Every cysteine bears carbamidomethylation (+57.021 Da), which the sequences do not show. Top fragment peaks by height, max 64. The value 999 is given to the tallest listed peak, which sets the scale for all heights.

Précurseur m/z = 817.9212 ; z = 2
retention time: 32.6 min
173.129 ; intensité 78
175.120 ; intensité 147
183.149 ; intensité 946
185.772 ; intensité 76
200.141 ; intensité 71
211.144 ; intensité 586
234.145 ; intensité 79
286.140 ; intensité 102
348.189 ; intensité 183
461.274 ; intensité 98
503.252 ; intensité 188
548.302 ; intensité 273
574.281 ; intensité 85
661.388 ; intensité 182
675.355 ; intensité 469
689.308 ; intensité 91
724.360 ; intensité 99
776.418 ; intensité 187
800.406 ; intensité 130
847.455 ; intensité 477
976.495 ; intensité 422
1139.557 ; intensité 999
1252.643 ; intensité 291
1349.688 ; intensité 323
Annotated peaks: y_2 +SK = 234.145 | y_3 +N = 348.189 | y_4 +I = 461.274 | y_5 +S = 548.302 | y_6 +L = 661.388 | y_7 +D = 776.418 | y_8 +A = 847.455 | y_9 +E = 976.495 | y_10 +Y = 1139.557 | y_11 +L = 1252.643 | y_12 +P = 1349.688 | y_12 2+ = 675.355 | b_3 +GDI = 286.140 | internal-IP-CO = 183.149 | internal-IP = 211.144 | internal-PLYE = 503.252
Top candidate: GDIPLYEADLSINSK
Estimated confidence: almost certain
Other candidates: n/a
Modifications: none | Bond coverage: 11 of 14 | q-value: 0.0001 | Precursor neutral mass: 1633.828 Da

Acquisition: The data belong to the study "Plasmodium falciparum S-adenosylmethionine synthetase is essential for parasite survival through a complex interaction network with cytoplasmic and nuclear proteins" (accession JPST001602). The study characterises S-adenosylmethionine synthetase (PfSAMS) of Plasmodium falciparum with a conditional knockdown and proximity-dependent biotin identification (BioID). Parasite lines expressing PfSAMS fused to GFP-BirA were biotin-labelled, and biotinylated proteins from schizonts or gametocytes were enriched on streptavidin and compared with controls to define the PfSAMS interaction network. Proteins were digested with trypsin. Precursors were fragmented using HCD.